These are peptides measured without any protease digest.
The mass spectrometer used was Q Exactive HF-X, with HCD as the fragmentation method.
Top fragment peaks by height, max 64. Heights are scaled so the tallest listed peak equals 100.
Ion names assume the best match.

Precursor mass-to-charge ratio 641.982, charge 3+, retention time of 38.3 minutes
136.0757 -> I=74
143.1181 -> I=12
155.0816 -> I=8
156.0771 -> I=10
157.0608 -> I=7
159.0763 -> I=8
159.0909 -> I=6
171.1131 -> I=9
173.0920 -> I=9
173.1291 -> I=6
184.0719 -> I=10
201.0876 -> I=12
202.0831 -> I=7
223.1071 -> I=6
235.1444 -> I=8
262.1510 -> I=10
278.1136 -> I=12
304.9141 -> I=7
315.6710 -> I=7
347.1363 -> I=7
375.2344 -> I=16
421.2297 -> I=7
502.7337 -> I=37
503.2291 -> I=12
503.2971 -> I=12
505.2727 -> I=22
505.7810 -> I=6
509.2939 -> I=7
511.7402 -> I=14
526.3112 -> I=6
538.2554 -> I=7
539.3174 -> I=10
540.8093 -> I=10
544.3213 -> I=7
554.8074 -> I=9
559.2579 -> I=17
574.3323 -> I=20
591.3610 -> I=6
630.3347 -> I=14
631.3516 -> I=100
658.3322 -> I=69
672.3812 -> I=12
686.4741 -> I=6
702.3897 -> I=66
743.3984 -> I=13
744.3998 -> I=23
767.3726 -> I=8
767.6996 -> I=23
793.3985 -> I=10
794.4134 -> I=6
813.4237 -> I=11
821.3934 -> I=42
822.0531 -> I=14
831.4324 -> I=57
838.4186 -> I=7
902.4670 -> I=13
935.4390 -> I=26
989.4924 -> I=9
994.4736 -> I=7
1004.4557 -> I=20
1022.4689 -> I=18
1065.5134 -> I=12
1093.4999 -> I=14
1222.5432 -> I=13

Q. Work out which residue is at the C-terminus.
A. The residue is serine (S).

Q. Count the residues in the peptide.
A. Its length is 17 residues.

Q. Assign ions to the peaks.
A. 262.1510 [y2 +RS]; 375.2344 [y3 +I]; 503.2971 [y4 +Q]; 574.3323 [y5 +A]; 631.3516 [y6 +G]; 702.3897 [y7 +A]; 831.4324 [y8 +E]; 902.4670 [y9 +A]; 989.4924 [y10 +S]; 559.2579 [b4]; 658.3322 [b5 +V]; 821.3934 [b6 +Y]; 935.4390 [b7 +N]; 1022.4689 [b8 +S]; 511.7402 [b8²⁺]; 1093.4999 [b9 +A]; 1222.5432 [b10 +E]; 813.4237 [y8-H2O]; 1004.4557 [b8-H2O]; 502.7337 [b8-H2O²⁺]; 503.2291 [b8-NH3²⁺]; 538.2554 [b9-H2O²⁺]; 630.3347 [a5]; 793.3985 [a6]; 994.4736 [a8]; 1065.5134 [a9]; 159.0763 [SA internal]; 173.0920 [AE-CO internal]; 184.0719 [NS-H2O internal]; 201.0876 [AE internal]; 202.0831 [NS internal]; 278.1136 [YN internal]; 136.0757 [imm(Y)]

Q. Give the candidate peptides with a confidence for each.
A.
1. [-17.0265]-QYRQVYNSAEAGAQIRS (99%)

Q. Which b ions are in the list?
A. b4, b5, b6, b7, b8, b9 and b10.

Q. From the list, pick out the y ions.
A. y2, y3, y4, y5, y6, y7, y8, y9 and y10.

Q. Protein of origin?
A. Pupal cuticle protein Edg-78E (HERILL_LOCUS13171, A0A7R8V1E0), residues 17 to 33.